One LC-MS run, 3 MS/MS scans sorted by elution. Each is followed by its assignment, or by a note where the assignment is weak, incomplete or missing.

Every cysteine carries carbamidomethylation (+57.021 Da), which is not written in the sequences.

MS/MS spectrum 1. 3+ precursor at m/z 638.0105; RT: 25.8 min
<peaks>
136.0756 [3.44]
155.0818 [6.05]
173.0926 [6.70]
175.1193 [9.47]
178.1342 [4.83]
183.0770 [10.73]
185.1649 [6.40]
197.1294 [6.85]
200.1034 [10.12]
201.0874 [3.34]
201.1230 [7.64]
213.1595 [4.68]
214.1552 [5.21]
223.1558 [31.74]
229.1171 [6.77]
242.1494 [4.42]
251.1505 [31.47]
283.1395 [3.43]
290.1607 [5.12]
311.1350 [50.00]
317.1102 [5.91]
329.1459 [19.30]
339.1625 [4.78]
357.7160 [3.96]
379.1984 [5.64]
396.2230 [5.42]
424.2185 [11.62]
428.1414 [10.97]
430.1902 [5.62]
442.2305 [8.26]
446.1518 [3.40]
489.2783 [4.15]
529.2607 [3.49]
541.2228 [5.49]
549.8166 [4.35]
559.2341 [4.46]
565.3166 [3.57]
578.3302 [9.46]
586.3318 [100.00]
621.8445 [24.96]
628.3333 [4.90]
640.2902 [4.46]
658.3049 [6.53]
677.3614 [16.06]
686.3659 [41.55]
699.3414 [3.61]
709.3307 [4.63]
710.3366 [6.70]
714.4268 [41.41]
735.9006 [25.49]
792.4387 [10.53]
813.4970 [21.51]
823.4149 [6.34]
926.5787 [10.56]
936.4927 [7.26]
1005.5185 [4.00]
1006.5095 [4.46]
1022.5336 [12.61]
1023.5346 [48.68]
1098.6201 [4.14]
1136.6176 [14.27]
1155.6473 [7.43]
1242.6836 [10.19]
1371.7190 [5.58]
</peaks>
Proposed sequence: EVQLAESGGDLVKPGGSLR, probability 75% / anything else, probability 25%
Neutral mass: 1911.010 Da
Peak assignments: y1+ = 175.12, y5+ = 489.28, y6+ = 586.33, y7+ = 714.43, y7++ = 357.72, y8+ = 813.50, y9+ = 926.58, y11+ = 1098.62, y11++ = 549.82, y12+ = 1155.65, y12++ = 578.33, y13+ = 1242.68, y13++ = 621.84, y14+ = 1371.72, y14++ = 686.37, b2+ = 229.12, y14-H2O++ = 677.36, b3-H2O+ = 339.16, a2+ = 201.12, int PG = 155.08, int AE-CO = 173.09, int AE-H2O = 183.08, int LV-CO = 185.16, int AE = 201.09, int LV = 213.16, int QL-CO = 214.16, int QL = 242.15, int SGGD = 317.11, int QLAE = 442.23

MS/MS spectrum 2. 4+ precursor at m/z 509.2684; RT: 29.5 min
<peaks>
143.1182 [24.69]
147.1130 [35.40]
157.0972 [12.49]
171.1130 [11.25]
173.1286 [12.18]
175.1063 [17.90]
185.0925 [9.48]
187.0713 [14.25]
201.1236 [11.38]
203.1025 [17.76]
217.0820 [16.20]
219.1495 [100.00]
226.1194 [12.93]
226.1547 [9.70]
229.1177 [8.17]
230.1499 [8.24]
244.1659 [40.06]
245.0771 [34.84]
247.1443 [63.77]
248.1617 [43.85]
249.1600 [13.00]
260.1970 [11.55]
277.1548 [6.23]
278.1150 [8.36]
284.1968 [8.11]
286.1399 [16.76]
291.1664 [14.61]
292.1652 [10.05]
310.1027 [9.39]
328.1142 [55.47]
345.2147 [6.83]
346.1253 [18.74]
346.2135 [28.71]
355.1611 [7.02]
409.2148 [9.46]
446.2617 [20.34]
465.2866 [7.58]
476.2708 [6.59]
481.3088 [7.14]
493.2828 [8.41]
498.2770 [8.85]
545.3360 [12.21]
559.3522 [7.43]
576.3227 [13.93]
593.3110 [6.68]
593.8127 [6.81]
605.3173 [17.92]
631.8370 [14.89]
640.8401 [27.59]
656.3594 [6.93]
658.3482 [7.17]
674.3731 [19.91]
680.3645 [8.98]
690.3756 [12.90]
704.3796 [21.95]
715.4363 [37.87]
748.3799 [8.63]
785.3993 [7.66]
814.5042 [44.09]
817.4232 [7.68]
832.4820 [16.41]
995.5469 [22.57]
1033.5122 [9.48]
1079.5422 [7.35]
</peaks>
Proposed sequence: VFVFPQESSTDHVTLTPK at M+2, probability 90%
Calculated monoisotopic mass: 2031.0313 Da
Matched intensity: 29%
Neutral mass: 2033.044 Da (M+2 peak)
Peak assignments: y1+ = 147.11, y2+ = 244.17, y3+ = 345.21, y5+ = 559.35, y11++ = 593.31, b2+ = 247.14, b3+ = 346.21, b4+ = 493.28, y2-H2O+ = 226.15, a2+ = 219.15, a4+ = 465.29, int PQE = 355.16, y11++ 13C = 593.81

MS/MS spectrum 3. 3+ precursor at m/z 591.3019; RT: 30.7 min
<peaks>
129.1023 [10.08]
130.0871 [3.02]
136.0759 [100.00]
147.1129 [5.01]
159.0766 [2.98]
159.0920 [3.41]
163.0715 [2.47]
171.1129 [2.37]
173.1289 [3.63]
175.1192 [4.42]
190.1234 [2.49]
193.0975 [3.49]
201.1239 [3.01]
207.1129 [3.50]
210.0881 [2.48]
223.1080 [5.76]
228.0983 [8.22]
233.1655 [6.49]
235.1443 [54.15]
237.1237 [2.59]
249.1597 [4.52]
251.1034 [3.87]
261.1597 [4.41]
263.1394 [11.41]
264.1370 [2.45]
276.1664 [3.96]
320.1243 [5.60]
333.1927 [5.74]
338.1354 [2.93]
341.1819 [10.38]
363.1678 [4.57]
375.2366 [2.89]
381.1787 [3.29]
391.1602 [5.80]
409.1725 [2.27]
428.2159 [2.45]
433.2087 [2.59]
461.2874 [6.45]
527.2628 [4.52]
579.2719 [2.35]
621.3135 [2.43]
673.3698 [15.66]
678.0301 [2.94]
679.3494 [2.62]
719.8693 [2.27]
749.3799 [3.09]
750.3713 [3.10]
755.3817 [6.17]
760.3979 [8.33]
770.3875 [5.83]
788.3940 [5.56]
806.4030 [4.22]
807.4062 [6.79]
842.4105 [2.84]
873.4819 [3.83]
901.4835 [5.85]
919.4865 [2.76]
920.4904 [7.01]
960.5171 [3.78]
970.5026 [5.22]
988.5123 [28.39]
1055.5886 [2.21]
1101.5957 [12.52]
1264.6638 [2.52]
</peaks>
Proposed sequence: YVASSYLSLS(fo)PDKWK, probability 80% / YVASSYLS(fo)LSPDKWK, probability 5%
Neutral mass: 1770.884 Da
Peak assignments for the leading candidate: y1+ = 147.11, y2+ = 333.19, y3+ = 461.29, y5+ = 673.37, y6+ = 788.39, y7+ = 901.48, y8+ = 988.51, y9+ = 1101.60, y10+ = 1264.66, y12++ = 719.87, y13++ = 755.38, b2+ = 263.14, y1-H2O+ = 129.10, y1-NH3+ = 130.09, y6-H2O+ = 770.39, y8-H2O+ = 970.50, a2+ = 235.14, int AS = 159.08, int VA = 171.11, int LS-CO = 173.13, int LS = 201.12, int SY-CO = 223.11, int SY = 251.10, int SSY-H2O = 320.12, int SSY = 338.14, int PDK = 341.18, int ASSY = 409.17, int PDKW = 527.26, imm(Y) = 136.08, imm(W) = 159.09

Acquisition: Derived from Ursus arctos arctos. Sample details: material: blood plasma (EDTA); extract: 50K MWCO filter permeate. The protein sample was treated with trypsin for digestion. The instrument in this experiment was Q Exactive HF; ions were fragmented by HCD.